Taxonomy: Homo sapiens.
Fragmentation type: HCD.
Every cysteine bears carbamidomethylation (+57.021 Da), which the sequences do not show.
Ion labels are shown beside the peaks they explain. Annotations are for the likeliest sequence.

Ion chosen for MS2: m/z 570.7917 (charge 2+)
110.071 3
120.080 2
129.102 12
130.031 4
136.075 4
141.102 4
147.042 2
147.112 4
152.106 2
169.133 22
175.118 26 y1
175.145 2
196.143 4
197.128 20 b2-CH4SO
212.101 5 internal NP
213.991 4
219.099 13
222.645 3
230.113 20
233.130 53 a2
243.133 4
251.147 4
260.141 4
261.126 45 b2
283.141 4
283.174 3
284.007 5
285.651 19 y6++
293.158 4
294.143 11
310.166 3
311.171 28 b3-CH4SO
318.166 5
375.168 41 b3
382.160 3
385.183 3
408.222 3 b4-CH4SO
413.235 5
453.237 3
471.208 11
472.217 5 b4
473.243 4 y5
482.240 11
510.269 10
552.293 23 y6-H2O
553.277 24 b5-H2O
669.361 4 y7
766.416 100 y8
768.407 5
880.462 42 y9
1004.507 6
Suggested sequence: M(+15.99)INPVPPGGSR
Estimated confidence: 99%
Modified residues: oxidation on M1
Precursor error: -6.0 ppm
Bond coverage: 6 of 10
From protein: Single-stranded DNA-binding protein 3 (SSBP3, Q9BWW4)
Protein positions: 297-307
Measured neutral mass: 1139.569 Da